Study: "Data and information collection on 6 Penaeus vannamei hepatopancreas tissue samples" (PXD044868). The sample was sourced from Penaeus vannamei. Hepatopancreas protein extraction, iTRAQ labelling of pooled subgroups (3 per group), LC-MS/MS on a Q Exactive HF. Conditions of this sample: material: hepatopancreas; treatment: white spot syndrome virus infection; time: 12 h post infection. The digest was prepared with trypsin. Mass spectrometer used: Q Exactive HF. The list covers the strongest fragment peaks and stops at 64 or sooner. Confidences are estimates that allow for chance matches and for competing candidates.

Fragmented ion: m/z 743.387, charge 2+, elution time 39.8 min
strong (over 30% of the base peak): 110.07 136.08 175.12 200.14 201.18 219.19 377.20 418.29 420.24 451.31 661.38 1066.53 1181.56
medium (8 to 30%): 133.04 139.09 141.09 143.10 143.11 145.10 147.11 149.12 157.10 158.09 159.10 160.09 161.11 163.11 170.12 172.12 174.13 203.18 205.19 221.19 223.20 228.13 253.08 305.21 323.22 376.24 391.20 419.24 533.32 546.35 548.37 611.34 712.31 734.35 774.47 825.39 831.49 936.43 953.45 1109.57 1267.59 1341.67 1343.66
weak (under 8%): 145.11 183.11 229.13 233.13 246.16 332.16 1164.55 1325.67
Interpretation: (+304.21)-DLQLGYDMAR
Conf.: secure
Mods: an iTRAQ 8-plex tag on the N-terminus
Calculated monoisotopic mass: 1484.7600 Da
Bond coverage: 8 of 9
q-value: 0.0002
Observed mass: 1484.759 Da
Residues whose order the peaks leave open: Y6-D7
Peak identities:
ion	m/z
b1	420.24
y3	377.20
y1	175.12
Y immonium	136.08
y9	1066.53
b3	661.38
y6	712.31
y7	825.39
b7	1109.57
b2	533.32
y8	953.45
b4	774.47
y1-NH3	158.09
b5	831.49
y8-NH3	936.43
y2	246.16